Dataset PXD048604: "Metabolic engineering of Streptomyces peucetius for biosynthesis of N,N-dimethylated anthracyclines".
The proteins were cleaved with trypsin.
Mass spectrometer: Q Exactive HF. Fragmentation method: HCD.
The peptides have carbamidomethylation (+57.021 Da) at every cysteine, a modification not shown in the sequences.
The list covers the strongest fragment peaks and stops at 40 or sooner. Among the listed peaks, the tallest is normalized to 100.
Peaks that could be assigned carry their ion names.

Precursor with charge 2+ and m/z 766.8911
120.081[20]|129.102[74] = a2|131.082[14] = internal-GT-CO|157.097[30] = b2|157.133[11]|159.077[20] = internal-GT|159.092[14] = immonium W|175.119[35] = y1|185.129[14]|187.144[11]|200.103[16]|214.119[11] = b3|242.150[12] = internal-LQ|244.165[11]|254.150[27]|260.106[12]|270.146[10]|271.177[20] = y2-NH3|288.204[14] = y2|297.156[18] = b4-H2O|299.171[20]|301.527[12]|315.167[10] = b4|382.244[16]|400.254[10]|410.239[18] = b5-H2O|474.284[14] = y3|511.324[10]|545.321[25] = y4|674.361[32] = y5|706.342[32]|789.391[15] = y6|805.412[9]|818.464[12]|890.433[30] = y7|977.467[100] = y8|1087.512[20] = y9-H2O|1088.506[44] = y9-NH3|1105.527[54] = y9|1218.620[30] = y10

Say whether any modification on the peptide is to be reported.
The answer is no.

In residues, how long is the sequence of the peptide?
The peptide has 14 residues.

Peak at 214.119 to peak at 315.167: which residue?
That is a gap of 101.048, so it matches threonine (T) (residue mass 101.048).

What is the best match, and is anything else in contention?
GVGTLQSTDEAWLR
ID confidence: 0.99

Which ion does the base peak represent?
m/z 977.467 = y8; the last 8 residues (STDEAWLR), charge 1+.

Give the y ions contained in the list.
y1, y2, y3, y4, y5, y6, y7, y8, y9 and y10.

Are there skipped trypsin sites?
None were missed.

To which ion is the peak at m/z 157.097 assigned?
The annotation at m/z 157.097 is b2, which stands for the first 2 residues (GV), charge 1+.